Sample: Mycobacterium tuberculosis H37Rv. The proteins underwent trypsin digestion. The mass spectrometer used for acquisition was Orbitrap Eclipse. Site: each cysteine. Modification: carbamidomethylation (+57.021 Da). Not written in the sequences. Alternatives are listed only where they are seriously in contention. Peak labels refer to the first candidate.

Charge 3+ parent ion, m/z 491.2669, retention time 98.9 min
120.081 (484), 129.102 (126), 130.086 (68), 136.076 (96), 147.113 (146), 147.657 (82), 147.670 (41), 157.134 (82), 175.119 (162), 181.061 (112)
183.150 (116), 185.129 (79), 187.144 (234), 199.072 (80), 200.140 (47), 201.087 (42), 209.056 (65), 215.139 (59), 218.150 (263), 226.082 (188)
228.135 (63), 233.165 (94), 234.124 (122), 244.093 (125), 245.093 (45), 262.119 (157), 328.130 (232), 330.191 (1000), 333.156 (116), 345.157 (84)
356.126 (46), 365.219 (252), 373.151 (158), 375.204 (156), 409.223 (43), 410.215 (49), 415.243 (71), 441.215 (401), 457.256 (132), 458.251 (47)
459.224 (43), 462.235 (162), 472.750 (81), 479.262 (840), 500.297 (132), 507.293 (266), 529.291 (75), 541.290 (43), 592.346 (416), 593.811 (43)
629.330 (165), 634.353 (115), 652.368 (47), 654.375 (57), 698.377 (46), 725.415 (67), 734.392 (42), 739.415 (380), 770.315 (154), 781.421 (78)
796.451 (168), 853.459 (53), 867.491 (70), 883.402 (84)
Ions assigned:
ion	m/z
y1	175.12
a2	187.14
b2	215.14
y9²⁺	472.75
y10²⁺	529.29
y11²⁺	593.81
y12²⁺	629.33
Proposed sequence: TLAELGATPTADRR
Certainty: high, 90%
PTMs: none
Calculated monoisotopic mass: 1470.7791 Da
Bond coverage: 5 of 13
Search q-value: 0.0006
From protein: Putative S-adenosyl-L-methionine-dependent methyltransferase Rv0726c (Rv0726c, P9WFI7)
Residues: 148-161
Species: Mycobacterium tuberculosis
Precursor neutral mass: 1470.779 Da
Residues whose order the peaks leave open: T1-L2, G6-R13